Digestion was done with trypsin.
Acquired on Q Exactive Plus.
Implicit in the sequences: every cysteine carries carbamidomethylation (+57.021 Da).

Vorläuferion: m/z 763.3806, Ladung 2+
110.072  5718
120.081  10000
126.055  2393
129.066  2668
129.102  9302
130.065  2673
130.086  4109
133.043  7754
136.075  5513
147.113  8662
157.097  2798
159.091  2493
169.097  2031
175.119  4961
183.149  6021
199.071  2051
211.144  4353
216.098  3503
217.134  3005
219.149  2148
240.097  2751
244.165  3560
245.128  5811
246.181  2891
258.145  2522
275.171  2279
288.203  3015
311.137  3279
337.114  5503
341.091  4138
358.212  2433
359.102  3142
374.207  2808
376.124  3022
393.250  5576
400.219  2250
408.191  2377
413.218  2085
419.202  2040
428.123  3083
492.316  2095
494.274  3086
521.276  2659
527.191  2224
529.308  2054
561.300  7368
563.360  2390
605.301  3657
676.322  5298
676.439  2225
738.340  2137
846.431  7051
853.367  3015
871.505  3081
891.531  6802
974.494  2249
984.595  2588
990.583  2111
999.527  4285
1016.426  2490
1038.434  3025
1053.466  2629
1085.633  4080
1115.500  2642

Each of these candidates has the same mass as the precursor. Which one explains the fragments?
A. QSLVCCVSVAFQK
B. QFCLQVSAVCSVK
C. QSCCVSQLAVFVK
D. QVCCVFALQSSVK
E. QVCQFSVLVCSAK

C; QSCCVSQLAVFVK.

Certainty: secure
Peaks accounted for: F immonium at 120.08; y1-H2O at 129.10; y1-NH3 at 130.09; C(cam) immonium at 133.04; y1 at 147.11; b2-NH3 at 199.07; b2 at 216.10; y2 at 246.18; b3-NH3 at 359.10; b3 at 376.12; y3 at 393.25; int. SQLA at 400.22; y4 at 492.32; y5 at 563.36; y6 at 676.44; y8 at 891.53; b9-H2O at 1016.43; b10-H2O at 1115.50